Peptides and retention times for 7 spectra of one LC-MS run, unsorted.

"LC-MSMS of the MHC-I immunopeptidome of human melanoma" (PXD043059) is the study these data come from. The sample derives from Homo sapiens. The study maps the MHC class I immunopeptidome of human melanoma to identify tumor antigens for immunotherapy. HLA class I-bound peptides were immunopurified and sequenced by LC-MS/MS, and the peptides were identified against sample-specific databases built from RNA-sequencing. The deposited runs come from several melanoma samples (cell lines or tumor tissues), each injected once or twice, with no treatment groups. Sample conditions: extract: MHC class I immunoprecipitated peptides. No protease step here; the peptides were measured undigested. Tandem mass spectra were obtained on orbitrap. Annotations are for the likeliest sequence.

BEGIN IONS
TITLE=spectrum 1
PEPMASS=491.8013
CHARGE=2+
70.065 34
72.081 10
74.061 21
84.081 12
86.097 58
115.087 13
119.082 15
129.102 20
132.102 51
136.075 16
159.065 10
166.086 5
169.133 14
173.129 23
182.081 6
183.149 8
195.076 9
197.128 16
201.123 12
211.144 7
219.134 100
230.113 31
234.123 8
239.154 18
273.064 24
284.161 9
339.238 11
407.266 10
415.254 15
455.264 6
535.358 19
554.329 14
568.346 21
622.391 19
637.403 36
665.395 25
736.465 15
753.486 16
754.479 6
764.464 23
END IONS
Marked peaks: imm P at 70.065, imm V at 72.081, a1+ at 74.061, imm K-NH3 at 84.081, imm L/I at 86.097, y1+ at 132.102, internal PV-CO at 169.133, internal PL-CO at 183.149, internal PV at 197.128, y2-H2O+ at 201.123, internal PL at 211.144, y2+ at 219.134, b2+ at 230.113, internal PVS at 284.161, internal KPL at 339.238, internal PLPV at 407.266, y4+ at 415.254, b4+ at 455.264, b5+ at 568.346, a6+ at 637.403, b6+ at 665.395, y7-NH3+ at 736.465, y7+ at 753.486, b7+ at 764.464
Candidate: TQKPLPVSL
Estimated confidence: very high, 99%
Alternative assignments: none
Elution time: 70.5 minutes

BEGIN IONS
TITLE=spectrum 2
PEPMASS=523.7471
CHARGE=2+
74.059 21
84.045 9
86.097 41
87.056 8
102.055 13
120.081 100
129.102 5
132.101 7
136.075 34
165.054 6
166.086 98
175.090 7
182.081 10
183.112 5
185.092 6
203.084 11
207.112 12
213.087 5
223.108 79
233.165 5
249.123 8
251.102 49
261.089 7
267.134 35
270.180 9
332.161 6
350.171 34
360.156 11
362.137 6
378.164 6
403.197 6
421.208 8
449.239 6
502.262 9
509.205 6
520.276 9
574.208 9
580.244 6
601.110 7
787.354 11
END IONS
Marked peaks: imm T at 74.059, imm E-H2O at 84.045, imm E at 102.055, imm F at 120.081, imm Y at 136.075, y1+ at 166.086, internal AM-CO at 175.090, internal AM at 203.084, a2+ at 223.108, y2-H2O+ at 249.123, b2+ at 251.102, internal ME at 261.089, y2+ at 267.134, internal VVA at 270.180, b3-H2O+ at 332.161, b3+ at 350.171, internal MET at 362.137, y3-H2O+ at 378.164, b4+ at 449.239, b5-H2O+ at 502.262, y4-H2O+ at 509.205, b5+ at 520.276, y5-H2O+ at 580.244
Candidate: SYVVAMETF
Estimated confidence: very high, 99%
Alternative assignments: none
Elution time: 91.8 minutes

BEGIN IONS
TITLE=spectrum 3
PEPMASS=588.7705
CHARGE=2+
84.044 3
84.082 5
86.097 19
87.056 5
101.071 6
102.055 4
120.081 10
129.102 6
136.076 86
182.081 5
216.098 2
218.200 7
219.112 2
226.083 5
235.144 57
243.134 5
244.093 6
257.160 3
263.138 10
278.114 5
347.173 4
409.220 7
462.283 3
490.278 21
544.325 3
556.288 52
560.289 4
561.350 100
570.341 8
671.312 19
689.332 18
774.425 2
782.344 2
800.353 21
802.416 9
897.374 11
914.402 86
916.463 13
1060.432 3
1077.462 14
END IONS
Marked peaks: imm E-H2O at 84.044, imm N at 87.056, imm E at 102.055, imm F at 120.081, imm Y at 136.076, internal NE-CO at 216.098, internal NE-H2O at 226.083, a2+ at 235.144, internal NE at 244.093, b2+ at 263.138, internal YN at 278.114, y3+ at 409.220, y4+ at 556.288, y5+ at 671.312, y6-H2O+ at 782.344, y6+ at 800.353, y7-NH3+ at 897.374, y7+ at 914.402, y8-NH3+ at 1060.432, y8+ at 1077.462
Candidate: VYNEDFRSF
Estimated confidence: very high, 99%
Alternative assignments: none
Elution time: 66.3 minutes

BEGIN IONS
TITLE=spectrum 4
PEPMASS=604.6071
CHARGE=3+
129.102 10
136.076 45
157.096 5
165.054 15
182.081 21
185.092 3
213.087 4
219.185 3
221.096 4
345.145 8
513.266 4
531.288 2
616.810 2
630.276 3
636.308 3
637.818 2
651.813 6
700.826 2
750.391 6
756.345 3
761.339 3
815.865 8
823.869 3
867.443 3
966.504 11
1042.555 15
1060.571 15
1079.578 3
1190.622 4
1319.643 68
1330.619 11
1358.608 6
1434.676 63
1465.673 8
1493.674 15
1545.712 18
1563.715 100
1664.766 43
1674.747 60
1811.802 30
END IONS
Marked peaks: imm Y at 136.076, y1+ at 182.081, b2-CH4SO+ at 185.092, a2+ at 221.096, y2+ at 345.145, y9++ at 616.810, y10-NH3++ at 651.813, b13++ at 815.865, y10+ at 1319.643, y11+ at 1434.676, y12-H2O+ at 1545.712, y12+ at 1563.715, y13+ at 1664.766, prec+ at 1811.802
Candidate: M(ox)TEDSQRNFRSVYY
Estimated confidence: very high, 99%
Alternative assignments: none
Elution time: 52.4 minutes

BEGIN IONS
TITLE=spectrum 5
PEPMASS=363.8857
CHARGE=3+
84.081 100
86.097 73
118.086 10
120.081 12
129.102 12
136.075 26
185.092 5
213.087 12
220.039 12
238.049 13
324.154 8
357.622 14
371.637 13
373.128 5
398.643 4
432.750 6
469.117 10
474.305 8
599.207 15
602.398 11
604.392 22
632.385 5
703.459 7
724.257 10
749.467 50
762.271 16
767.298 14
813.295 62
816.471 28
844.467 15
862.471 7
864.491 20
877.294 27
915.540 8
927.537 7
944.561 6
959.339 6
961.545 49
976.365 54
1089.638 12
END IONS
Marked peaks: imm K-NH3 at 84.081, imm L/I at 86.097, y1+ at 118.086, imm F at 120.081, b3-NH3+ at 324.154, y7++ at 432.750, y4+ at 474.305, y5+ at 602.398, y6+ at 749.467, y7+ at 864.491, y8+ at 961.545, prec+ at 1089.638
Candidate: KPDFKRSIV
Estimated confidence: very high, 99%
Alternative assignments: none
Elution time: 41.7 minutes

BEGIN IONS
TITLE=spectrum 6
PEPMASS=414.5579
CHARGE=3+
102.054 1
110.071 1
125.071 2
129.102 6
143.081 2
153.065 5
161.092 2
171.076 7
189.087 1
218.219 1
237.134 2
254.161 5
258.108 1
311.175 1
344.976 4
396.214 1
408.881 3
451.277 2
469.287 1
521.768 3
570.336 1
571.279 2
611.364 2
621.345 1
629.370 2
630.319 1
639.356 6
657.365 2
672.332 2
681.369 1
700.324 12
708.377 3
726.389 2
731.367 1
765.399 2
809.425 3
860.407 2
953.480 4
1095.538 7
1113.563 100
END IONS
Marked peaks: imm E at 102.054, y2-H2O+ at 143.081, y2+ at 161.092, internal TS-H2O at 171.076, internal TS at 189.087, internal PR at 254.161, prec-NH3+++ at 408.881, internal PRETS at 571.279, y6+ at 630.319, b6-H2O+ at 681.369, internal PRETSE at 700.324, y7+ at 731.367, y8+ at 860.407, y10+ at 1113.563
Candidate: KPRETSEPRAA
Estimated confidence: very high, 99%
Alternative assignments: none
Elution time: 15.8 minutes

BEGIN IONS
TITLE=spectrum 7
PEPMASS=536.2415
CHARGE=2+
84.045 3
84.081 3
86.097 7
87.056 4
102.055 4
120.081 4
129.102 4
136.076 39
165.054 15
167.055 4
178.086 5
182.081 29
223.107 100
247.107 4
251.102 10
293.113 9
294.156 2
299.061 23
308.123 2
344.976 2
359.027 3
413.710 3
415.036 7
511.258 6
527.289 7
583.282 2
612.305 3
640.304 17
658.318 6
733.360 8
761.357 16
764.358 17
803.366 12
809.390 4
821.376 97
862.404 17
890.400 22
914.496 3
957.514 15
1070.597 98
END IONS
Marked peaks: imm E-H2O at 84.045, imm E at 102.055, imm Y at 136.076, y1+ at 182.081, a2+ at 223.107, b2+ at 251.102, y2-H2O+ at 293.113, b3+ at 308.123, internal PRAEE at 583.282, a7+ at 733.360, b7+ at 761.357, y6+ at 764.358, y7-H2O+ at 803.366, y7+ at 821.376, a8+ at 862.404, b8+ at 890.400
Candidate: SYGPRAEEY
Estimated confidence: very high, 99%
Alternative assignments: none
Elution time: 40.9 minutes